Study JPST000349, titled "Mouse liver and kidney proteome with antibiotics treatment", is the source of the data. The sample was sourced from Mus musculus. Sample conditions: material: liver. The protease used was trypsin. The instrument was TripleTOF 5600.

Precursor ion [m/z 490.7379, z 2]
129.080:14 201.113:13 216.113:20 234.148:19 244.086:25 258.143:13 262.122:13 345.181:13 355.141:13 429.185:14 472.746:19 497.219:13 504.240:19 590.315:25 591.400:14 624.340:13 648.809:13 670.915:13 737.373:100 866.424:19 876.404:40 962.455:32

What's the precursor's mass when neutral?
The expression (m/z − 1.00728) × 2 evaluates to 979.461 Da.

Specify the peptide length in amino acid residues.
Residue count: 8.

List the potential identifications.
* NEFNLESK	firm

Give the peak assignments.
  234.148 y2
  345.181 y3-H2O
  590.315 y5
  737.373 y6
  866.424 y7

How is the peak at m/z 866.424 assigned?
The peak at m/z 866.424 is the ion y7, which here means the last 7 residues (EFNLESK), charge 1+.